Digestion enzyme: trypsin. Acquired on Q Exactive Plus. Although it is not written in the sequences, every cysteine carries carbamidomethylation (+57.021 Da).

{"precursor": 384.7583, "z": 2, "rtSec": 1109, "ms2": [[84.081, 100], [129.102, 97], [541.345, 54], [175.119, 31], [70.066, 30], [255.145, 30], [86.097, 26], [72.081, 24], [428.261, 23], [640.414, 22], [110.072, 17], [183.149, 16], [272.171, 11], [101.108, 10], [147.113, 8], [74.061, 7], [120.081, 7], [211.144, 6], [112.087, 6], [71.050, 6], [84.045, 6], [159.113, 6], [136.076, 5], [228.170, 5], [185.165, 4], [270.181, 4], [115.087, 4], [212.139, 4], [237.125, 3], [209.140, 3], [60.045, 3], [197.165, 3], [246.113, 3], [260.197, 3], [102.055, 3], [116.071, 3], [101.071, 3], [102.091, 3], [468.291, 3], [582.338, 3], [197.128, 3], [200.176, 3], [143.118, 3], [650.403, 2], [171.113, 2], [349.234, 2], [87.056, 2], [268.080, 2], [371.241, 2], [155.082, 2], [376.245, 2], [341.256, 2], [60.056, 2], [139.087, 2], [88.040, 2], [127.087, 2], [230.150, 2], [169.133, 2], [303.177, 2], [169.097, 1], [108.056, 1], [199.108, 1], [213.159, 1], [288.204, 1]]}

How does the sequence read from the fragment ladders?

For precursor m/z 384.7583 and charge 2+: neutral mass 767.502 Da.

y series, C-terminal residue first, counted from water plus a proton (19.018):
y1 175.119: +156.101 = R
y2 272.171: +97.052 = P
y3 371.241: +99.070 = V
y4 428.261: +57.020 = G
y5 541.345: +113.084 = L/I
y6 640.414: +99.069 = V
Remainder from the last y ion to MH+: 128.10 = K

For the b series, read from the N-terminus and start from a proton (1.007):
b2 228.170: +227.163 = a gap, perhaps K + V
b3 341.256: +113.086 = L/I

Peptide matched to the spectrum: KVIGVPR, computed mass 767.502 Da. These steps cannot tell L from I.

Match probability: 0.99
Explained peaks: imm P at 70.066; imm V at 72.081; imm K-17 at 84.081; imm L/I at 86.097; a1 at 101.108; imm R-17 at 112.087; internal IG-28 at 143.118; internal VP-28 at 169.133; internal IG at 171.113; y1 at 175.119; internal VI-28 at 185.165; internal VP at 197.128; a2 at 200.176; b2-17 at 211.144; internal VI at 213.159; b2 at 228.170; y2-17 at 255.145; internal VIG at 270.181; y2 at 272.171; b3 at 341.256; y3 at 371.241; parent-17(2+) at 376.245; y4 at 428.261; y5 at 541.345; y6 at 640.414